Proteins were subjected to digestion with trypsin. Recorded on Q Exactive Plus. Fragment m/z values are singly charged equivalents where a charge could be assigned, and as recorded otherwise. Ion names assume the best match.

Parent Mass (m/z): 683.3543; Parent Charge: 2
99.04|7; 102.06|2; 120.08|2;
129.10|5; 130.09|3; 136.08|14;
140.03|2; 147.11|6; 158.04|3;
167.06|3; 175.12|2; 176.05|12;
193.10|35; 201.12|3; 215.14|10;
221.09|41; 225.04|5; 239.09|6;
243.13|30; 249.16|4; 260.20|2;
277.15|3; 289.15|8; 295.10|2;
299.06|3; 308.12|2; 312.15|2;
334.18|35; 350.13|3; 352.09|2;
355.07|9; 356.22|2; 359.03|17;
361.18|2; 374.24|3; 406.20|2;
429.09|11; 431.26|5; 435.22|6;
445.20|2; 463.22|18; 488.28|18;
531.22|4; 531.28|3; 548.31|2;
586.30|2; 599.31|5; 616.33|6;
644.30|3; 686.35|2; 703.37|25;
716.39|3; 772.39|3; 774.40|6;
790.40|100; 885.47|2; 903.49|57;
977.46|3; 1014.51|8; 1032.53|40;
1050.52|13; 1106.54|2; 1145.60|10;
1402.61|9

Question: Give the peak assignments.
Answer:
102.06: imm. E
129.10: y(1)-H2O
130.09: y(1)-NH3
136.08: imm. Y
147.11: y(1)
193.10: a(2)
201.12: IS internal
215.14: LE-CO internal
221.09: b(2)
243.13: LE internal
249.16: YL-CO internal
260.20: y(2)
277.15: YL internal
334.18: b(3)
356.22: LEI internal
374.24: y(3)
406.20: YLE internal
431.26: y(4)
435.22: a(4)
445.20: b(4)-H2O
463.22: b(4)
488.28: y(5)
599.31: y(6)-NH3
616.33: y(6)
686.35: y(7)-NH3
703.37: y(7)
772.39: y(8)-H2O
790.40: y(8)
903.49: y(9)
1014.51: y(10)-H2O
1032.53: y(10)
1145.60: y(11)

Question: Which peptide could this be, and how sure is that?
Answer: GYLEISSQGGNIK - 0.99